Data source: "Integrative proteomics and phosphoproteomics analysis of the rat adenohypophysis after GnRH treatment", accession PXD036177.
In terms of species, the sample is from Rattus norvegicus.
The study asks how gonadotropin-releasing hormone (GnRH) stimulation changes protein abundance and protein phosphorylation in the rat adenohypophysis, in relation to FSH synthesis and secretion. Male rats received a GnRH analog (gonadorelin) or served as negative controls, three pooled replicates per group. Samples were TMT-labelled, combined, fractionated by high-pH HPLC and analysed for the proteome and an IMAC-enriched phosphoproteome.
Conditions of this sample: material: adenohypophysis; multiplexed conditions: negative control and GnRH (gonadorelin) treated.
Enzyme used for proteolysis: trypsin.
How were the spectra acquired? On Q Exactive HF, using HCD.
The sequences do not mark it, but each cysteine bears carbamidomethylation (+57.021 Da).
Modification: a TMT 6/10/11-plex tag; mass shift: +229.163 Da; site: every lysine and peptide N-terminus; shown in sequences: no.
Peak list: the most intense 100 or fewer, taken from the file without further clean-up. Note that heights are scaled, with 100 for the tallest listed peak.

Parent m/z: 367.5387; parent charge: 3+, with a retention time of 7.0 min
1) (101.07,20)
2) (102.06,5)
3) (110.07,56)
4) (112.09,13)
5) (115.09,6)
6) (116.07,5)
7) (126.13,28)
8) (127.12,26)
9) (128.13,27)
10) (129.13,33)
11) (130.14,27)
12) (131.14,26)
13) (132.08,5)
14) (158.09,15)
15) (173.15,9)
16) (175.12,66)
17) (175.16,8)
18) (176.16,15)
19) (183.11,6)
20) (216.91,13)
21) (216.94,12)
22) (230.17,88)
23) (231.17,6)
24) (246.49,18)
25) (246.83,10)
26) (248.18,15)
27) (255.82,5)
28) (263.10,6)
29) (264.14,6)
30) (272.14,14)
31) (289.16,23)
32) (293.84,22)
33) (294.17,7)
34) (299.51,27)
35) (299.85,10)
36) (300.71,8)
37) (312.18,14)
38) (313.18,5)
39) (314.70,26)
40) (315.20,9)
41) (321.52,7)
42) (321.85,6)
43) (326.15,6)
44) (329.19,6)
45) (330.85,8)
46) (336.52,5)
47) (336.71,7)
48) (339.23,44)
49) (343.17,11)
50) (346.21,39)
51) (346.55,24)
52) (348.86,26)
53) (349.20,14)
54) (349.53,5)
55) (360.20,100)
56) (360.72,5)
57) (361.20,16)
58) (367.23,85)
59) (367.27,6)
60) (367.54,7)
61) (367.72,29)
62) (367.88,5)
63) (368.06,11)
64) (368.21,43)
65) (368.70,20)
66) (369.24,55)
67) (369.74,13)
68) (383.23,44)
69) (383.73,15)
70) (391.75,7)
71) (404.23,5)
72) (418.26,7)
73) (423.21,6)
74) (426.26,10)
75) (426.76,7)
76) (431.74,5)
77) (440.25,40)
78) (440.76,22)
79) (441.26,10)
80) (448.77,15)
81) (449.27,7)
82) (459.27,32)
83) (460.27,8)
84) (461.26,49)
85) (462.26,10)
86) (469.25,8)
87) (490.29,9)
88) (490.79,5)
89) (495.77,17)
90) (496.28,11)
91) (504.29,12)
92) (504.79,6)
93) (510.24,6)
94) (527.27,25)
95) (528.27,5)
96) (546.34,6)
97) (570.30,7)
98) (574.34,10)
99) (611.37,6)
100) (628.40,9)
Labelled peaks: [(175.12, "y1"), (312.18, "y2"), (527.27, "y4"), (264.14, "y4(2+)"), (404.23, "b2"), (461.26, "b3"), (574.34, "b4"), (158.09, "y1-17"), (423.21, "y3-17"), (510.24, "y4-17"), (546.34, "a4"), (101.07, "immonium Q"), (110.07, "immonium H"), (112.09, "immonium R-17"), (230.17, "tag ion"), (126.13, "reporter"), (127.12, "reporter"), (128.13, "reporter"), (129.13, "reporter"), (130.14, "reporter"), (131.14, "reporter"), (231.17, "tag ion+i"), (313.18, "y2+i"), (462.26, "b3+i"), (528.27, "y4+i")]
Peptide candidates:
1) SSGLSQHR: 98%
PTMs: only the fixed ones
Elemental formula: C42[13C]4H78N15[15N]O15
Calculated mass: 1099.5937 Da
Intensity explained: 32%
Species: Rattus norvegicus
Observed mass: 1099.594 Da
Order not fixed by the main ion series: S1-S2, S5-Q6